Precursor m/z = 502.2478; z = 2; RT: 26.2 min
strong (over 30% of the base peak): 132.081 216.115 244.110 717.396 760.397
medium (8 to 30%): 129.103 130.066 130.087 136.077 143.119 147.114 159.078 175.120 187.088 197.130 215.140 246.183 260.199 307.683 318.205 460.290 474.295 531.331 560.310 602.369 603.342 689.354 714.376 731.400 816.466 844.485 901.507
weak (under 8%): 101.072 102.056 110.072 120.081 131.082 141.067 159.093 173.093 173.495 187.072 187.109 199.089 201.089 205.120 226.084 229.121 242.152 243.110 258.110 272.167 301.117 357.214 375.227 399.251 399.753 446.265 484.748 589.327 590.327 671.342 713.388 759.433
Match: GWAENGEIK
Confidence in the match: 99%
Also possible: none
Precursor mass error: +4.0 ppm | Explained intensity: 40% | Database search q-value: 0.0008 | Measured neutral mass: 1002.481 Da | Order taken from the database: G1-W2, G6-E7
Fragment annotation: imm. E at 102.06 | y1-H2O+ at 129.10 | y1-NH3+ at 130.09 | y1+ at 147.11 | imm. W at 159.09 | a2+ at 216.12 | b2+ at 244.11 | y2+ at 260.20 | internal ENG at 301.12 | y4+ at 446.27 | y5+ at 560.31 | y6-H2O+ at 671.34 | y6+ at 689.35 | y7+ at 760.40
Likely co-fragmented peptide: ADVDAATLAR [z=2] - y1+ at 175.12 | b2+ at 187.07 | y4+ at 460.29 | y5+ at 531.33 | y6+ at 602.37 | y7+ at 717.40 | y8+ at 816.47

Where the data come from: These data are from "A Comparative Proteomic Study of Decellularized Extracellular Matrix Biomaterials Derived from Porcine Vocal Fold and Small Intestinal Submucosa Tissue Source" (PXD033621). The material is from Sus scrofa. The peptides result from digestion with trypsin. Recorded on Orbitrap Fusion.